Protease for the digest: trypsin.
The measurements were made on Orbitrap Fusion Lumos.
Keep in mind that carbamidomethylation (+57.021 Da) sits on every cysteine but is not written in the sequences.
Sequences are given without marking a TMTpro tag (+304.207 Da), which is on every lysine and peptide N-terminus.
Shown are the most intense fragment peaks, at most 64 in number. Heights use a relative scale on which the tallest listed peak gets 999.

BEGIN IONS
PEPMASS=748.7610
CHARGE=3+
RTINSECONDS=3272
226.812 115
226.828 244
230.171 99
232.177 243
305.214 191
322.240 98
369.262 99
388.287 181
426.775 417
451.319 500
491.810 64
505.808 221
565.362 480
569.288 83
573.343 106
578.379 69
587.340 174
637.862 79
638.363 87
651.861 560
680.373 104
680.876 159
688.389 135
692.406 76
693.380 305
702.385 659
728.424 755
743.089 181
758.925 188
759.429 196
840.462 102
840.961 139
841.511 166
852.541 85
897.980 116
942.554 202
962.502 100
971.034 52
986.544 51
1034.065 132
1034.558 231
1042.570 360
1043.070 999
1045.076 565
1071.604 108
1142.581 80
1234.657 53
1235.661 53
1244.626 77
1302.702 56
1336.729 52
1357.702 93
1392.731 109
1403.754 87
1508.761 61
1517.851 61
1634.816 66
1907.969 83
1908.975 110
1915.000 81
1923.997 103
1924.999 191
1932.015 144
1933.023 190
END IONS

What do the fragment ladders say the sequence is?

The precursor is at m/z 748.7610, its charge is 3+, and its neutral mass is 2243.261 Da.

The y-ion series, read from the C-terminus, with a start of 19.018 (water plus a proton):
y1 451.319: +432.301 = K(+304.21)
y2 565.362: +114.043 = N
y3 728.424: +163.062 = Y
y4 841.511: +113.087 = L/I
y5 942.554: +101.043 = T
y6 1071.604: +129.050 = E
y7 1234.657: +163.053 = Y
y9 1392.731: +158.074 = possibly A + S, or G + T
From the last y ion to the whole peptide (MH+): 851.54 = possibly D + K(+304.21), after taking off the terminal +304.21

b series (read from the N-terminus; start 1.007, a proton):
b2 852.541: +851.534 = possibly D + K(+304.21), after taking off the terminal +304.21
b(n) 1302.702: +450.161 = residues not identified by this step
b(n) 1403.754: +101.052 = T

The steps fix (851.534 Da)(158.074 Da)YETLYNK, where a mass stands for residues that they leave open. Each L may be isoleucine.

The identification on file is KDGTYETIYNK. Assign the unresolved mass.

- [TMTpro]-K[TMTpro]D: calculated 851.536, observed 851.534
- GT: calculated 158.069, observed 158.074
Total: 2243.262 Da calculated, 2243.261 Da from the precursor.

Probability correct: 0.99
Interpreted peaks: 728.424 [y3]; 702.385 [b7++]; 651.861 [b6++]; 451.319 [y1]; 565.362 [y2]; 426.775 [b2++]; 693.380 [b7-H2O++]; 505.808 [b4++]; 942.554 [y5]; 759.429 [b8++ 13C]; 305.214 [tag ion]; 758.925 [b8++]; 743.089 [precursor-NH3+++]; 587.340 [b5++]; 841.511 [y4]; 840.961 [b9++ 13C]; 1392.731 [y9]; 1071.604 [y6]; 840.462 [b9++]; 369.262 [b1++]; 1403.754 [b7]; 852.541 [b2]; 1302.702 [b6]; 1235.661 [y7 13C]; 1234.657 [y7]